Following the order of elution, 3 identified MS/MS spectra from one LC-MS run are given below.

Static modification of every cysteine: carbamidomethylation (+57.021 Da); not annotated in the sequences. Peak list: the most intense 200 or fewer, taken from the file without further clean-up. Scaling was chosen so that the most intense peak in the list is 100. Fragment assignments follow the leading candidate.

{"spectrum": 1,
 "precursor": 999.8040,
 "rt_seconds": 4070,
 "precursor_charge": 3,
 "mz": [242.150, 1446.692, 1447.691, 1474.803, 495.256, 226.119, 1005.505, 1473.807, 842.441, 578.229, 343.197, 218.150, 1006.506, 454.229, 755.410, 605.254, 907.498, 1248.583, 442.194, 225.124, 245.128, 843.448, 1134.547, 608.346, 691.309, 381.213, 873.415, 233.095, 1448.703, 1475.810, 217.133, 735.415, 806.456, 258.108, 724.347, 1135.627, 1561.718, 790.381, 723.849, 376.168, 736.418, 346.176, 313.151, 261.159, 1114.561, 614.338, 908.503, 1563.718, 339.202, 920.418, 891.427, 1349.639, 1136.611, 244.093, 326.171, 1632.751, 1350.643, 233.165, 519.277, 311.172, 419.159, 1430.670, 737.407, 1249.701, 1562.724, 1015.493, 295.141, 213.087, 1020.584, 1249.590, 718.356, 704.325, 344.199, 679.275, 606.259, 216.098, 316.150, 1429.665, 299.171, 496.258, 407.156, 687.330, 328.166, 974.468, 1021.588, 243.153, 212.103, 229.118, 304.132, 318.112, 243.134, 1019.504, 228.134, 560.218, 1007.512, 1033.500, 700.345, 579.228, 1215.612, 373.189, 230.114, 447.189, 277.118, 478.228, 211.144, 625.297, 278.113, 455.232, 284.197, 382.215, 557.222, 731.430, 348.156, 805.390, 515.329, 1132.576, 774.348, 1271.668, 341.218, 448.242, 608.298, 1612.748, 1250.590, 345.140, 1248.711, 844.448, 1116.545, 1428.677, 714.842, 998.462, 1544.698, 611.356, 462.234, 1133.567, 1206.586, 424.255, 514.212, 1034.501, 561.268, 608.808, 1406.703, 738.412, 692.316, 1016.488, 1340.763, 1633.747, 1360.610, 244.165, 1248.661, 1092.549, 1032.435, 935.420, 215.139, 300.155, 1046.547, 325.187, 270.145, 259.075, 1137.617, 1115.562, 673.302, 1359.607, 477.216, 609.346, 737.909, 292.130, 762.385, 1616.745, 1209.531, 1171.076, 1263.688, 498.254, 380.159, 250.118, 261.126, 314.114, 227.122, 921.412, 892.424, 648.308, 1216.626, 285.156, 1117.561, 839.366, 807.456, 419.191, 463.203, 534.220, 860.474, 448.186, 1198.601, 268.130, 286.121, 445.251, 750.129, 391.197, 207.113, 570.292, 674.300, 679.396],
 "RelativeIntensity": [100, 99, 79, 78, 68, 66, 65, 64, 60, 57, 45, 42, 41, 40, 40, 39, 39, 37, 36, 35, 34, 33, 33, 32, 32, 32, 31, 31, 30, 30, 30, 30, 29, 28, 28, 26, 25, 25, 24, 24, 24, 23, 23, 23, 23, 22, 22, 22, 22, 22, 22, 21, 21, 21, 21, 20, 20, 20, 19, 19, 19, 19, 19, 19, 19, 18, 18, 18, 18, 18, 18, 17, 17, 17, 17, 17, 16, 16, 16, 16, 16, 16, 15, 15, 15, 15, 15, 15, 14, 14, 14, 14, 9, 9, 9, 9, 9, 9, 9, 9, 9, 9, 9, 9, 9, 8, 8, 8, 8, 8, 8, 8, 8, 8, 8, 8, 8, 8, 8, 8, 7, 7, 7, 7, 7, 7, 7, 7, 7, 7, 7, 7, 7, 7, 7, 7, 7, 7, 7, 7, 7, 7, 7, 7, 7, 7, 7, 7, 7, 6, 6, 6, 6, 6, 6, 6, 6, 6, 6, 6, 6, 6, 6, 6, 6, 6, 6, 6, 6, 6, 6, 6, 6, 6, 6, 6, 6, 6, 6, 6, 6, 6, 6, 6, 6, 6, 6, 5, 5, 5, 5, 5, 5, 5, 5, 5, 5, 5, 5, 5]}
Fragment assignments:
| m/z | ion |
|---|---|
| 242.150 | b2 |
| 1446.692 | y12 |
| 1447.691 | y12 M+1 |
| 495.256 | y4 |
| 1005.505 | y8 |
| 842.441 | y7 |
| 578.229 | int PFMSD |
| 343.197 | b3 |
| 218.150 | y2 |
| 1006.506 | y8 M+1 |
| 755.410 | y6 |
| 605.254 | int PTNEY |
| 1248.583 | y10 |
| 442.194 | int PTNE |
| 225.124 | b2-NH3 |
| 843.448 | y7 M+1 |
| 1134.547 | y9 |
| 608.346 | y5 |
| 691.309 | int PFMSDL |
| 381.213 | y3 |
| 1448.703 | y12 M+2 |
| 724.347 | y12 2+ M+1 |
| 1561.718 | y13 |
| 723.849 | y12 2+ |
| 376.168 | int PFM |
| 346.176 | int TPF |
| 313.151 | int PTN |
| 1114.561 | b10-H2O |
| 1563.718 | y13 M+2 |
| 920.418 | b8 |
| 1349.639 | y11 |
| 326.171 | b3-NH3 |
| 1632.751 | y14 |
| 1350.643 | y11 M+1 |
| 419.159 | int TMAD |
| 1430.670 | y12-NH3 M+1 |
| 1562.724 | y13 M+1 |
| 1015.493 | b9-H2O |
| 295.141 | int PTN-H2O |
| 1249.590 | y10 M+1 |
| 718.356 | b6 |
| 344.199 | b3 M+1 |
| 606.259 | int PTNEY M+1 |
| 316.150 | int SDL |
| 1429.665 | y12-NH3 |
| 496.258 | y4 M+1 |
| 407.156 | int NEY |
| 328.166 | int TPF-H2O |
| 243.153 | b2 M+1 |
| 304.132 | int TMA |
| 318.112 | int MAD |
| 1007.512 | y8 M+2 |
| 1033.500 | b9 |
| 700.345 | b6-H2O |
| 579.228 | int PFMSD M+1 |
| 1215.612 | b11-H2O |
| 447.189 | int MSDL |
| 478.228 | y4-NH3 |
| 382.215 | y3 M+1 |
| 805.390 | b7 |
| 1132.576 | b10 |
| 1250.590 | y10 M+2 |
| 345.140 | int TNE |
| 844.448 | y7 M+2 |
| 1116.545 | y9-H2O |
| 1428.677 | y12-H2O |
| 714.842 | y12-H2O 2+ |
| 1544.698 | y13-NH3 |
| 462.234 | int SFLN |
| 1034.501 | b9 M+1 |
| 692.316 | int PFMSDL M+1 |
| 1016.488 | b9-H2O M+1 |
| 1633.747 | y14 M+1 |
| 325.187 | b3-H2O |
| 1115.562 | b10-H2O M+1 |
| 477.216 | int TPFM |
| 609.346 | y5 M+1 |
| 892.424 | a8 |
| 463.203 | int PFMS |
| 286.121 | int TMA-H2O |
| 445.251 | int LVTM |
| 391.197 | int LNY |
| 570.292 | b5-NH3 |
Best hit: LQTPFMSDLVTMADPTNEYSFLNYAK as its M+1 isotope (confidence 0.99)
Calculated monoisotopic mass: 2995.3983 Da
Explained intensity: 54%
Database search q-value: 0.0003
Taxon: Aliivibrio salmonicida

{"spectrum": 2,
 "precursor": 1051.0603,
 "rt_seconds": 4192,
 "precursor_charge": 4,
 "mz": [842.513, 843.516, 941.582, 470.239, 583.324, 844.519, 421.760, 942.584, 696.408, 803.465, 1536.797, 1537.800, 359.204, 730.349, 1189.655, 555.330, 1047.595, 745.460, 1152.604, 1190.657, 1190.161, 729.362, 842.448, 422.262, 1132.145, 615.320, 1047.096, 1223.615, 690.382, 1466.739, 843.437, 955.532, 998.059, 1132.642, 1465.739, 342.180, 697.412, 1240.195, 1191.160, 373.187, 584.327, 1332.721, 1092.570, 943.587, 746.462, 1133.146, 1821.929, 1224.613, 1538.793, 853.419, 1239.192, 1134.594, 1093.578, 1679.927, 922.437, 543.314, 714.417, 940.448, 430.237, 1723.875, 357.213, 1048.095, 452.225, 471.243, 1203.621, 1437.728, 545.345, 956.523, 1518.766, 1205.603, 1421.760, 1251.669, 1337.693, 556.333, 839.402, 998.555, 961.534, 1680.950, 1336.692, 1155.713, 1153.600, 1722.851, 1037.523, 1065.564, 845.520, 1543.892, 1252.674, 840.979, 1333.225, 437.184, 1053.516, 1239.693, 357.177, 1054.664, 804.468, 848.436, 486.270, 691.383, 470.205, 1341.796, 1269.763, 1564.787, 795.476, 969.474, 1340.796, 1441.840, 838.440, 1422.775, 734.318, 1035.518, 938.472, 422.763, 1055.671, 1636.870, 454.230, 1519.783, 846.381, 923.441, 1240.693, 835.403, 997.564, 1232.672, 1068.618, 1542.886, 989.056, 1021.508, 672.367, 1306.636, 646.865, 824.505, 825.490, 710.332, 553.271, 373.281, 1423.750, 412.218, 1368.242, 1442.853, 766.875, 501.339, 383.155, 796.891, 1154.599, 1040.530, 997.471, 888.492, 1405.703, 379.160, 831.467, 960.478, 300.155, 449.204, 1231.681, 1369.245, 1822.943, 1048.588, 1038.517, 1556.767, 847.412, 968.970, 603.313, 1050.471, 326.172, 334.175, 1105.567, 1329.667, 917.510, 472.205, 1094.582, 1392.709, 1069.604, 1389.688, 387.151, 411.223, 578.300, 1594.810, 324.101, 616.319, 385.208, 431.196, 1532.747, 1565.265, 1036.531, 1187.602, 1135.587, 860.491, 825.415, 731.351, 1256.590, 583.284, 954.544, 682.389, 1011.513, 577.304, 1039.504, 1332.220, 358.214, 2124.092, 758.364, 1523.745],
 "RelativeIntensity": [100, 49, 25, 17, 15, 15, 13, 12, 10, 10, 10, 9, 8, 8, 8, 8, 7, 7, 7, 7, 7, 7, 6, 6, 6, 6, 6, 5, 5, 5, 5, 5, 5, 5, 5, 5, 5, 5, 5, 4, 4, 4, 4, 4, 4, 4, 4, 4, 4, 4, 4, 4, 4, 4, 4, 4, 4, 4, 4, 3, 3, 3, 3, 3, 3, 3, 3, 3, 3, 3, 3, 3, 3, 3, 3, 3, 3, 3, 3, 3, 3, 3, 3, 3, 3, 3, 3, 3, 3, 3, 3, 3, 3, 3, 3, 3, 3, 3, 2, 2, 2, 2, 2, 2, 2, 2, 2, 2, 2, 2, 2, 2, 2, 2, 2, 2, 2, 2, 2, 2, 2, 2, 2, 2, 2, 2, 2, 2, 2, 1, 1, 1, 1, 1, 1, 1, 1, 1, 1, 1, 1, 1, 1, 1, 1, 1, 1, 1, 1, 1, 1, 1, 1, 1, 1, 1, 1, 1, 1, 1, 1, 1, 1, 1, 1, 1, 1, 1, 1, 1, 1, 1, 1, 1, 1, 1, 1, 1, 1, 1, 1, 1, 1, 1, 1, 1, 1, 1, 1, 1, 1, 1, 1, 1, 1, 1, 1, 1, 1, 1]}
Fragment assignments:
| m/z | ion |
|---|---|
| 842.513 | y7 |
| 843.516 | y7 M+1 |
| 941.582 | y8 |
| 470.239 | int PPFQ |
| 583.324 | int PPFQI |
| 844.519 | y7 M+2 |
| 421.760 | y7 2+ |
| 942.584 | y8 M+1 |
| 696.408 | int PPFQII |
| 803.465 | b7 |
| 1189.655 | y23 2+ |
| 1047.595 | y20 2+ M+1 |
| 745.460 | y6 |
| 1190.657 | y23 2+ M+2 |
| 1190.161 | y23 2+ M+1 |
| 422.262 | y7 2+ M+1 |
| 1132.145 | y22 2+ |
| 1047.096 | y20 2+ |
| 1223.615 | b11 |
| 690.382 | b6 |
| 1466.739 | b13 M+1 |
| 998.059 | y19 2+ M+1 |
| 1132.642 | y22 2+ M+1 |
| 1465.739 | b13 |
| 342.180 | int PPF |
| 697.412 | int PPFQII M+1 |
| 1240.195 | y24 2+ M+2 |
| 1191.160 | y23 2+ M+3 |
| 373.187 | int PFQ |
| 584.327 | int PPFQI M+1 |
| 1332.721 | y26 2+ M+1 |
| 1092.570 | b10 |
| 943.587 | y8 M+2 |
| 746.462 | y6 M+1 |
| 1133.146 | y22 2+ M+2 |
| 1224.613 | b11 M+1 |
| 853.419 | b16-NH3 2+ |
| 1239.192 | y24 2+ |
| 1093.578 | b10 M+1 |
| 543.314 | b5 |
| 357.213 | b3 |
| 1048.095 | y20 2+ M+2 |
| 471.243 | int PPFQ M+1 |
| 1518.766 | b14-H2O |
| 1205.603 | b11-H2O |
| 1337.693 | b12 M+1 |
| 998.555 | y19 2+ M+2 |
| 961.534 | b9 |
| 1336.692 | b12 |
| 1155.713 | y10 |
| 1722.851 | b16 |
| 845.520 | y7 M+3 |
| 1543.892 | y14 M+1 |
| 1333.225 | y26 2+ M+2 |
| 1239.693 | y24 2+ M+1 |
| 357.177 | int AGEV |
| 1054.664 | y9 |
| 804.468 | b7 M+1 |
| 486.270 | int PFQI |
| 691.383 | b6 M+1 |
| 1341.796 | y12 M+1 |
| 1269.763 | y11 |
| 969.474 | b18 2+ M+1 |
| 1340.796 | y12 |
| 1441.840 | y13 |
| 422.763 | y7 2+ M+2 |
| 1055.671 | y9 M+1 |
| 1240.693 | y24 2+ M+3 |
| 997.564 | y19 2+ |
| 1542.886 | y14 |
| 672.367 | b6-H2O |
| 825.490 | y7-NH3 |
| 373.281 | y3 |
| 1423.750 | y28-NH3 2+ |
| 1442.853 | y13 M+1 |
| 501.339 | y4 |
| 888.492 | y26 3+ |
| 831.467 | y15-H2O 2+ |
| 449.204 | int DSVF |
| 1048.588 | y20 2+ M+3 |
| 968.970 | b18 2+ |
| 334.175 | int SVF |
| 1094.582 | b10 M+2 |
| 387.151 | int EAGE |
| 385.208 | int VDGL |
| 860.491 | b8 |
| 1332.220 | y26 2+ |
| 358.214 | b3 M+1 |
Best hit: LKDSVFLGTMMLEAGEVDGLVSGAVHTTANTIVPPFQIIK as its M+2 isotope (confidence 0.99)
Calculated monoisotopic mass: 4198.2058 Da
Explained intensity: 66%
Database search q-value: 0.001
Taxon: Aliivibrio salmonicida

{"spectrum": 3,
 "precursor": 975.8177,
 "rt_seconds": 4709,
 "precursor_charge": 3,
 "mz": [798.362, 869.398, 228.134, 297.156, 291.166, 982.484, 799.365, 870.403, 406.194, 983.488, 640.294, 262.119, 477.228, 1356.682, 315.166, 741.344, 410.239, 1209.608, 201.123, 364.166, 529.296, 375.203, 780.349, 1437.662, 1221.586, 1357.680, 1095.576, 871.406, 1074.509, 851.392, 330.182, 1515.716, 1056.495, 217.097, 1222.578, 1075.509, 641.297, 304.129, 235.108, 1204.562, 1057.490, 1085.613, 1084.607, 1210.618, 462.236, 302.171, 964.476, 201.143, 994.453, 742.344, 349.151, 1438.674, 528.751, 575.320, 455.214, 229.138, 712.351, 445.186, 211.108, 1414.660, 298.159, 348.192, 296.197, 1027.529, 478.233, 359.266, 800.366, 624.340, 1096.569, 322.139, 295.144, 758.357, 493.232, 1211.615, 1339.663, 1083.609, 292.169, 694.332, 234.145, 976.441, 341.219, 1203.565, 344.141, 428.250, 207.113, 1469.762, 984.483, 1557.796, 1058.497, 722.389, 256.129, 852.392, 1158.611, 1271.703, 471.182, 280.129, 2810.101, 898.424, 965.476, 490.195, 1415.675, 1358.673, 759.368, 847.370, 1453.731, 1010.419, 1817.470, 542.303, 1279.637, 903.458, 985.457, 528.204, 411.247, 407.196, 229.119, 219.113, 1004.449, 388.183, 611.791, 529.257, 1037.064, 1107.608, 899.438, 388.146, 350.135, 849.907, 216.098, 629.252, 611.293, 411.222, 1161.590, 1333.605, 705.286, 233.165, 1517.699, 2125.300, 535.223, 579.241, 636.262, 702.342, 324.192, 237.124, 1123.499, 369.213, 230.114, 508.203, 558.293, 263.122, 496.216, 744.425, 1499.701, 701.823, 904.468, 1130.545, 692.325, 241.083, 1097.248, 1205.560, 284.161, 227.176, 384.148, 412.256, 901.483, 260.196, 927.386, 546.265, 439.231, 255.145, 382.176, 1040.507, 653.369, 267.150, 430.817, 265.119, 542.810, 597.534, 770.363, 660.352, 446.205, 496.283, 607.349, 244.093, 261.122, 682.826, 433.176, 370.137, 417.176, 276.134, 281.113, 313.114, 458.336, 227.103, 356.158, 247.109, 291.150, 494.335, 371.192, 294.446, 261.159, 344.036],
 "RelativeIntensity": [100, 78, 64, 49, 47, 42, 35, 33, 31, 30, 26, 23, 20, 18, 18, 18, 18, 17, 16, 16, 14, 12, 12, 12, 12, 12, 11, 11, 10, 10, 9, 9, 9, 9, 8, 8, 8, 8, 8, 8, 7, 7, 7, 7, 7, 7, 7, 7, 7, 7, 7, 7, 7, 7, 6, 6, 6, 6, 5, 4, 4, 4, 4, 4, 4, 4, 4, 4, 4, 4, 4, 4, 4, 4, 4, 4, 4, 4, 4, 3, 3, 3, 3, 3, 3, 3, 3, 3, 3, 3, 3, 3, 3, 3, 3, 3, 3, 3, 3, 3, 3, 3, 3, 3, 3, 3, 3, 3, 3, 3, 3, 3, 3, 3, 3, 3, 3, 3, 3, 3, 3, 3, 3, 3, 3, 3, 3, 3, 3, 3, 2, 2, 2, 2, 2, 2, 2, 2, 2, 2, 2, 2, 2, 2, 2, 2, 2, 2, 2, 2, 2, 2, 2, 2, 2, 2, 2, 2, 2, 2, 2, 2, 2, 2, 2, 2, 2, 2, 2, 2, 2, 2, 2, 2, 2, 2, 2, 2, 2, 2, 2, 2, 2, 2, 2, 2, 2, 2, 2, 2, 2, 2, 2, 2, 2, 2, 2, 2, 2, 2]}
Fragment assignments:
| m/z | ion |
|---|---|
| 798.362 | y8 |
| 869.398 | y9 |
| 228.134 | b2 |
| 297.156 | b3-H2O |
| 291.166 | y3 |
| 982.484 | y10 |
| 799.365 | y8 M+1 |
| 870.403 | y9 M+1 |
| 406.194 | y4 |
| 983.488 | y10 M+1 |
| 640.294 | y6 |
| 262.119 | int FN |
| 477.228 | y5 |
| 1356.682 | y13 |
| 315.166 | b3 |
| 741.344 | y7 |
| 410.239 | b4-H2O |
| 1209.608 | y12 |
| 201.123 | int IS |
| 364.166 | int FFS-H2O |
| 529.296 | b5 |
| 375.203 | int LFN |
| 780.349 | y8-H2O |
| 1437.662 | b14-H2O |
| 1221.586 | b12 |
| 1357.680 | y13 M+1 |
| 1095.576 | y11 |
| 871.406 | y9 M+2 |
| 1074.509 | b11 |
| 851.392 | y9-H2O |
| 330.182 | int FSL-H2O |
| 1056.495 | b11-H2O |
| 217.097 | int FS-H2O |
| 1075.509 | b11 M+1 |
| 641.297 | y6 M+1 |
| 304.129 | int GTY-H2O |
| 235.108 | int FS |
| 1204.562 | b12-H2O M+1 |
| 1057.490 | b11-H2O M+1 |
| 1210.618 | y12 M+1 |
| 462.236 | int SLFN |
| 302.171 | int SLT |
| 964.476 | y10-H2O |
| 742.344 | y7 M+1 |
| 1438.674 | b14-H2O M+1 |
| 229.138 | b2 M+1 |
| 211.108 | b2-NH3 |
| 298.159 | b3-H2O M+1 |
| 348.192 | int FSL |
| 478.233 | y5 M+1 |
| 800.366 | y8 M+2 |
| 322.139 | int GTY |
| 295.144 | int FF |
| 1211.615 | y12 M+2 |
| 1339.663 | y13-NH3 |
| 292.169 | y3 M+1 |
| 234.145 | y2 |
| 341.219 | int NLL |
| 1203.565 | b12-H2O |
| 428.250 | b4 |
| 207.113 | int FS-CO |
| 1469.762 | y14 |
| 984.483 | y10 M+2 |
| 1058.497 | b11-H2O M+2 |
| 852.392 | y9-H2O M+1 |
| 898.424 | b9-H2O |
| 965.476 | y10-H2O M+1 |
| 1358.673 | y13 M+2 |
| 985.457 | b10-H2O |
| 411.247 | b4-H2O M+1 |
| 407.196 | y4 M+1 |
| 219.113 | int AF |
| 388.183 | y4-H2O |
| 388.146 | int N[Deamidated]GSQ |
| 350.135 | int YAD |
| 216.098 | int SQ |
| 411.222 | b4-NH3 |
| 233.165 | int LF-CO |
| 237.124 | int TY-CO |
| 230.114 | y5-H2O 2+ |
| 263.122 | int FN M+1 |
| 1205.560 | b12-H2O M+2 |
| 284.161 | int SLT-H2O |
| 227.176 | int LL |
| 412.256 | int NLLA |
| 382.176 | int FFS |
| 267.150 | int FF-CO |
| 265.119 | int TY |
| 770.363 | b8-H2O |
| 244.093 | int ADG |
| 247.109 | int TY-H2O |
| 261.159 | int LF |
Best hit: NISLTN[Deamidated]GSQSAFFSLFNLLAGTYADGSK as its M+1 isotope (confidence 0.85); else NISLTNGSQ[Deamidated]SAFFSLFNLLAGTYADGSK as its M+1 isotope (confidence 0.05)
Calculated monoisotopic mass: 2923.4240 Da
Explained intensity: 77%
Taxon: Aliivibrio salmonicida

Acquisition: Organism of origin: Aliivibrio salmonicida LFI1238. The study tests whether the fish pathogen Aliivibrio salmonicida LFI1238 can degrade and use chitin despite gene decay in its chitinolytic pathway. Proteomics was done on cultures grown on beta-chitin as the sole carbon source, split into supernatant, cell pellet and substrate-bound fractions, to detect the chitinase and lytic polysaccharide monooxygenases. Experimental condition: strain: LFI1238; medium: minimal medium with 1% beta-chitin as sole carbon source; time: mid-exponential phase. Enzyme used for proteolysis: trypsin. The mass spectrometer used was Q Exactive, with HCD as the fragmentation method.